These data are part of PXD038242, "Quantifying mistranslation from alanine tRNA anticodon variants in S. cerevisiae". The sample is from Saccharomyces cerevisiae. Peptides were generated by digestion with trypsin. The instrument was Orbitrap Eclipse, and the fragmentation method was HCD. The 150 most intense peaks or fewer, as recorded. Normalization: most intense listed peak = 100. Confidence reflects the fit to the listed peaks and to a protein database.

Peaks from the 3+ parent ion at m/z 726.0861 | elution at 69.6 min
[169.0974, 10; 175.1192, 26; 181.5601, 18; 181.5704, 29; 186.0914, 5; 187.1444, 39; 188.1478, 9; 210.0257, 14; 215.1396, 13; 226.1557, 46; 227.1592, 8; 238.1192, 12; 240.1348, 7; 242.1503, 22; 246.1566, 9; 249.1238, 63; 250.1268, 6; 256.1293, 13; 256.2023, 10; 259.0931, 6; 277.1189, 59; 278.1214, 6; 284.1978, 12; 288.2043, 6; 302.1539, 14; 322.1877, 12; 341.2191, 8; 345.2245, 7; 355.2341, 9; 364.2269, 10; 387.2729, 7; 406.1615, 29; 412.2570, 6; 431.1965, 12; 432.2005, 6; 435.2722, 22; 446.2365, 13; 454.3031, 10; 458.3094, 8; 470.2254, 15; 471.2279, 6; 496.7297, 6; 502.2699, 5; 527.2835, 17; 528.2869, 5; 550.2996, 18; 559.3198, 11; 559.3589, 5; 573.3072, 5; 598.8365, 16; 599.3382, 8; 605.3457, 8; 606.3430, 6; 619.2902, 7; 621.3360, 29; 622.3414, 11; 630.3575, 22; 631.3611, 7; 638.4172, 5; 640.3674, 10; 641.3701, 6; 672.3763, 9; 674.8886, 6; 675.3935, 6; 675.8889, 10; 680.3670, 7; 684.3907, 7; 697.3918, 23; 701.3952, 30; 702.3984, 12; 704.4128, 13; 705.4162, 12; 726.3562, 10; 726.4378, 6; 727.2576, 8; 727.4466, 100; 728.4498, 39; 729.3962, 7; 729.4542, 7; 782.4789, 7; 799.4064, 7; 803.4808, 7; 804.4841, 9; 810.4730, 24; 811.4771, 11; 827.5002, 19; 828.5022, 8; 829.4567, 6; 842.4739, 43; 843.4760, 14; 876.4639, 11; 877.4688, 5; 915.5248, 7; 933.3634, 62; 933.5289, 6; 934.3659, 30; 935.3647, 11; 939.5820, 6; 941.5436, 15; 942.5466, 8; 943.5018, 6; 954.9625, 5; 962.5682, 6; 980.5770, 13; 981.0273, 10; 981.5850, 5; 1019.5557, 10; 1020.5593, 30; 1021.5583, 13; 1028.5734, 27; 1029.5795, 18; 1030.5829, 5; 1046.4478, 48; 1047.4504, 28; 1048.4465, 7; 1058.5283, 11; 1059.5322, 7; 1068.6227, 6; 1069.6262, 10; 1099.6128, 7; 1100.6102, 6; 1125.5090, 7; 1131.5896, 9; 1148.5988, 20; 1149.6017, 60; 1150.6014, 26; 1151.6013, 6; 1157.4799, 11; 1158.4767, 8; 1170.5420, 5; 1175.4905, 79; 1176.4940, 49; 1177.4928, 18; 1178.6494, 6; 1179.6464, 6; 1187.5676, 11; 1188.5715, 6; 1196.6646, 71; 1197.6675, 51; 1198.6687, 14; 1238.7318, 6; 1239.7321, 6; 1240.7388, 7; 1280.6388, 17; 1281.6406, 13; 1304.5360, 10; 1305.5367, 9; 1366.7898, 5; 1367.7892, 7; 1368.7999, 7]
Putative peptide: K(+42.01)LQDLGLK(+42.01)PASVDPATIK(+42.01)R, 0.90
Chemical formula: C97H166N26O30; Precursor error: +4.7 ppm; Bonds covered: 16 of 18; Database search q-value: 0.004; Source protein: Transcription initiation factor IIE subunit beta (TFA2, P36145); Residues: 277-295; Protein's organism: Saccharomyces cerevisiae; Precursor neutral mass: 2175.236 Da
Matched peaks:
175.1192  y1
238.1192  PAS-18 internal
256.1293  PAS internal
256.2023  a2
284.1978  b2
341.2191  GLK(+42.01) internal
345.2245  y2
364.2269  y6^2+
412.2570  b3
454.3031  LGLK(+42.01) internal
458.3094  y3
470.2254  PASVD internal
471.2279  PASVD internal isotope
527.2835  b4
528.2869  b4 isotope
559.3589  y4
598.8365  y11^2+
599.3382  y11^2+ isotope
640.3674  b5
641.3701  b5 isotope
674.8886  y12-18^2+
675.3935  y12-18^2+ isotope
675.8889  y12-18^2+ 2nd isotope
680.3670  b6-17
697.3918  b6
782.4789  a7
810.4730  b7
811.4771  b7 isotope
842.4739  y7
843.4760  y7 isotope
941.5436  y8
942.5466  y8 isotope
962.5682  b8-18
980.5770  b8
981.5850  b8 isotope
1028.5734  y9
1029.5795  y9 isotope
1030.5829  y9 2nd isotope
1099.6128  y10
1100.6102  y10 isotope
1178.6494  y11-18
1179.6464  y11-18 isotope
1196.6646  y11
1197.6675  y11 isotope
1198.6687  y11 2nd isotope